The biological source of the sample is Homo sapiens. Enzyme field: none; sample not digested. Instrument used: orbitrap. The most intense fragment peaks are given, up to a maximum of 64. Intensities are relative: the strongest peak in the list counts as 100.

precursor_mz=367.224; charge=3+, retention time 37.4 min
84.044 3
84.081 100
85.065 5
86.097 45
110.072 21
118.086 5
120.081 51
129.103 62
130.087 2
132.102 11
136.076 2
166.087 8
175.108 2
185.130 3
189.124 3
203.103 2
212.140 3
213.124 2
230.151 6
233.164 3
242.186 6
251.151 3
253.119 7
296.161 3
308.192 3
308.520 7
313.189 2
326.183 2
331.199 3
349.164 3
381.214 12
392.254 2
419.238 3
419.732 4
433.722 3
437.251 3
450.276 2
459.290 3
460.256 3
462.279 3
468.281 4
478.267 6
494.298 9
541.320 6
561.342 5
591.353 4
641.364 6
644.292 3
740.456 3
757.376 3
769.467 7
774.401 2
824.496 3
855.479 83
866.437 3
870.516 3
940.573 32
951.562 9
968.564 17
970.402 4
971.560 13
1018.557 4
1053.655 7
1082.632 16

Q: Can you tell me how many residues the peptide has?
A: The peptide is 9 residues long.

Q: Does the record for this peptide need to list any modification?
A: No.

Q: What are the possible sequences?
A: KTTKFIKSF, probability 99%

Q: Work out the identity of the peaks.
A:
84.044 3 unassigned
84.081 100 immonium K-NH3
85.065 5 unassigned
86.097 45 immonium L/I
110.072 21 unassigned
118.086 5 unassigned
120.081 51 immonium F
129.103 62 unassigned
130.087 2 unassigned
132.102 11 unassigned
136.076 2 unassigned
166.087 8 y1
175.108 2 unassigned
185.130 3 unassigned
189.124 3 unassigned
203.103 2 unassigned
212.140 3 b2-H2O
213.124 2 b2-NH3
230.151 6 b2
233.164 3 unassigned
242.186 6 unassigned
251.151 3 unassigned
253.119 7 y2
296.161 3 unassigned
308.192 3 unassigned
308.520 7 unassigned
313.189 2 b3-H2O
326.183 2 unassigned
331.199 3 b3
349.164 3 unassigned
381.214 12 y3
392.254 2 unassigned
419.238 3 unassigned
419.732 4 unassigned
433.722 3 unassigned
437.251 3 unassigned
450.276 2 unassigned
459.290 3 b4
460.256 3 unassigned
462.279 3 unassigned
468.281 4 unassigned
478.267 6 TTKF internal
494.298 9 y4
541.320 6 unassigned
561.342 5 unassigned
591.353 4 unassigned
641.364 6 y5
644.292 3 unassigned
740.456 3 unassigned
757.376 3 unassigned
769.467 7 y6
774.401 2 unassigned
824.496 3 unassigned
855.479 83 unassigned
866.437 3 unassigned
870.516 3 y7
940.573 32 unassigned
951.562 9 unassigned
968.564 17 unassigned
970.402 4 unassigned
971.560 13 y8
1018.557 4 unassigned
1053.655 7 unassigned
1082.632 16 unassigned

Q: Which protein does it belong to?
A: Exportin-2 (CSE1L, P55060), residues 782 to 790.

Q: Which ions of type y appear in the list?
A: y1, y2, y3, y4, y5, y6, y7 and y8.

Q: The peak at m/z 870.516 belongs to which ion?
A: m/z 870.516: y7, the last 7 residues (TKFIKSF), charge 1+.

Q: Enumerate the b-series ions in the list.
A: b2, b3 and b4.